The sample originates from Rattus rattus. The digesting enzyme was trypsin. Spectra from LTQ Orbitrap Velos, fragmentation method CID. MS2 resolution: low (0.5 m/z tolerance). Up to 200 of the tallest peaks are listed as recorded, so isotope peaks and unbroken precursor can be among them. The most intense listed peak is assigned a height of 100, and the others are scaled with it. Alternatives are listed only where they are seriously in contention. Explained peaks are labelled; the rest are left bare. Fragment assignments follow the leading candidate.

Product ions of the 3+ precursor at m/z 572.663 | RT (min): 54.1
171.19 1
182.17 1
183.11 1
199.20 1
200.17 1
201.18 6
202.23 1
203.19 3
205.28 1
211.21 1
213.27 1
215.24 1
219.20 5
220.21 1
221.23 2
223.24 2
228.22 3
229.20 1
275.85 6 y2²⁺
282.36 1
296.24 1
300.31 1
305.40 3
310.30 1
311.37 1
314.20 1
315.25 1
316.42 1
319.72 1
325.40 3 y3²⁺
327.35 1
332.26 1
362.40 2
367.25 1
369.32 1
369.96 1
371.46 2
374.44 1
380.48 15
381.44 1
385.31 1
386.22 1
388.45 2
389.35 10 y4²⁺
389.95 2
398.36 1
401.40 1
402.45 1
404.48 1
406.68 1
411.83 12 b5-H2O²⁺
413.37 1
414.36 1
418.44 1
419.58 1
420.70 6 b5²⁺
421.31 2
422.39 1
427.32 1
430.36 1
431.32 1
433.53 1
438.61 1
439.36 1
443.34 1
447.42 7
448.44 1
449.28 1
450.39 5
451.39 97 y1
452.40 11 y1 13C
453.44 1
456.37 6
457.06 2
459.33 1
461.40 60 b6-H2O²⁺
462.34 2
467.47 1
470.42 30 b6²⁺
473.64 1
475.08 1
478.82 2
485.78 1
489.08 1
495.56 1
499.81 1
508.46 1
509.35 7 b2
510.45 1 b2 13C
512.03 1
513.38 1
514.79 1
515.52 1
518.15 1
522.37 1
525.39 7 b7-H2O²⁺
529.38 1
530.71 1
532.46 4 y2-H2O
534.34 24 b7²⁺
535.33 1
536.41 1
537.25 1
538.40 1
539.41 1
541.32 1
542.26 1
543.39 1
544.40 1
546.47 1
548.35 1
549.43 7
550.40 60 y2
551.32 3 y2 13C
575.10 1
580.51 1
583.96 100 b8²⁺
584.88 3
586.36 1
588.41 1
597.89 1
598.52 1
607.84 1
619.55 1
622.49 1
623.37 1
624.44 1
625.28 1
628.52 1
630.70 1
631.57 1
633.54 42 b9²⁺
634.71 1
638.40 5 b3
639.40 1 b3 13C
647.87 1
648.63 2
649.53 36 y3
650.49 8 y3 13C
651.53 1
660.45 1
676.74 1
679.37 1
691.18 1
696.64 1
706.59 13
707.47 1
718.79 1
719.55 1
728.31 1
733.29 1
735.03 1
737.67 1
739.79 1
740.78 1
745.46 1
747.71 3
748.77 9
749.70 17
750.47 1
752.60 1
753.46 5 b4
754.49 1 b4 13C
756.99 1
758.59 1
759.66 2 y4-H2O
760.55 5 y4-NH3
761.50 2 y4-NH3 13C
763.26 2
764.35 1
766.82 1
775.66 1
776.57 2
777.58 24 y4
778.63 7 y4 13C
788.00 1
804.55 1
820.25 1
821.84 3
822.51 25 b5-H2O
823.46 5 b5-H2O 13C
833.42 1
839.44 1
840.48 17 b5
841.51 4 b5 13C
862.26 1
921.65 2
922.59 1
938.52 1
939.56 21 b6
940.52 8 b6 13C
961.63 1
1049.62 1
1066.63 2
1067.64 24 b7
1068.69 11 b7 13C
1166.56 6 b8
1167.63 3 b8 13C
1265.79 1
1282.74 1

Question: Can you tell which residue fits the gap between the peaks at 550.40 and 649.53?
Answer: A difference of 99.13 is observed; it matches valine (V), residue mass 99.07.

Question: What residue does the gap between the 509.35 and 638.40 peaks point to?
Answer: Here the gap is 129.05, a match for glutamate (E) with its residue mass of 129.04.

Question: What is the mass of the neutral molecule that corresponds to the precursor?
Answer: Using (m/z − 1.00728) × 3, the mass is 1714.967 Da.

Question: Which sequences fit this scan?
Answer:
1) (itraq8)-GFEDSVQVVK(itraq8) (prob. 0.99)

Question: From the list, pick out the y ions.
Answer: y1, y2, y3 and y4.